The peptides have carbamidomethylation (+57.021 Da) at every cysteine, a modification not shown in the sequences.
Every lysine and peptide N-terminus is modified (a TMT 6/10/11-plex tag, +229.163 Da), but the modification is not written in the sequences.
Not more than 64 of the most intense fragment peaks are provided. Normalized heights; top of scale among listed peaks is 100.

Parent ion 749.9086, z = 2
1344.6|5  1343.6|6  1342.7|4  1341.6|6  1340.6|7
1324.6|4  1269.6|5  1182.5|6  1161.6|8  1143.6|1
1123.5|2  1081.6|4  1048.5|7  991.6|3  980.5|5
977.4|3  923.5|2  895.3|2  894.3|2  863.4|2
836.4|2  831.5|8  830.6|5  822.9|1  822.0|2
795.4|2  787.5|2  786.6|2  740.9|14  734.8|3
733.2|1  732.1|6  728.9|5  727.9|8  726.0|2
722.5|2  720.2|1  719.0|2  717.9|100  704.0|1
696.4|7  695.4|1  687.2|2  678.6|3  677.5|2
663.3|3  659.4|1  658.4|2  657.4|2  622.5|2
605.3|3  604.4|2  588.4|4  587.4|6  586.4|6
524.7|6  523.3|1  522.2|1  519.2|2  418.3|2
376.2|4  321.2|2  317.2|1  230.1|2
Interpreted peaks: 519.2 = b3 | 522.2 = y4 | 663.3 = b5 | 740.9 = p-18(2+) | 863.4 = b7 | 977.4 = b8 | 980.5 = y9 | 1048.5 = b9 | 1081.6 = y10 | 1143.6 = b10-18 | 1161.6 = b10 | 1182.5 = y11 | 1324.6 = b11
Assignment: STTGSSLNAIYR, probability 0.99
Modified residues: only the fixed ones
Calculated monoisotopic mass: 1497.7990 Da
Mass error: +2.4 ppm
Bonds covered: 9 of 11
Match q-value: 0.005
From protein: Ferrochelatase, mitochondrial (FECH, P22830)
Location: 197-208
Species: Homo sapiens
Precursor neutral mass: 1497.803 Da

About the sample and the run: Species of origin: Homo sapiens. Urea lysis, reduction/alkylation, methanol/chloroform precipitation, LysC/trypsin digestion, TMT 11-plex labelling, high-pH reversed-phase fractionation into 24 pooled fractions; nanoLC 190 min gradient on Orbitrap Fusion Lumos. Sample details: run type: fraction series; strain: Jurkat; material: cells; health: T-cell acute lymphoblastic leukemia cell line; time: 4 hours; tmt channels: vehicle (DMSO) x3, ALV1 1 µM, ALV2 1 µM; fraction: 5. Cleavage enzyme: trypsin. Fragment spectra were generated by CID and measured on Orbitrap Fusion Lumos. The fragment scans are low resolution (about ±0.5 m/z).